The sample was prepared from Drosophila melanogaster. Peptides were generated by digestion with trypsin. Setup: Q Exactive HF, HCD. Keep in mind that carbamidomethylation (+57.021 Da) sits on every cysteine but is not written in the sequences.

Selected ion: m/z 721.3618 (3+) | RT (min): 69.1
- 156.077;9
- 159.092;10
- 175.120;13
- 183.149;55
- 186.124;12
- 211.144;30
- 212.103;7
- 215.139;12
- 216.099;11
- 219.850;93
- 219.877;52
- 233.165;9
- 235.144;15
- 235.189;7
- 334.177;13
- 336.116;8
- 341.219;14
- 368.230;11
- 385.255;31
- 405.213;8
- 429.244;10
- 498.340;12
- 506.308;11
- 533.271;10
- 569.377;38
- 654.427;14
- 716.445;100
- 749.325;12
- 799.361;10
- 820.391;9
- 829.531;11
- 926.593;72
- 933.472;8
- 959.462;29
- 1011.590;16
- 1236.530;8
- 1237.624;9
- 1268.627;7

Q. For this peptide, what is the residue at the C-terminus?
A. The residue is arginine (R).

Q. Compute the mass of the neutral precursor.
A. The value is 2161.064 Da, the product of (m/z − 1.00728) and 3.

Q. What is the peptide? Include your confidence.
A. VYAAQADGDESEPIFALPLR
Assignment confidence: very strong, 99%
Other contenders: none found

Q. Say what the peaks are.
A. y1 (175.120); internal PI-CO (183.149); internal PI (211.144); a2 (235.144); b3 (334.177); y3-NH3 (368.230); y3 (385.255); b4 (405.213); y4 (498.340); b5 (533.271); y5 (569.377); y6 (716.445); y7 (829.531); y8 (926.593)

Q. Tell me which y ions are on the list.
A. y1, y3, y4, y5, y6, y7 and y8.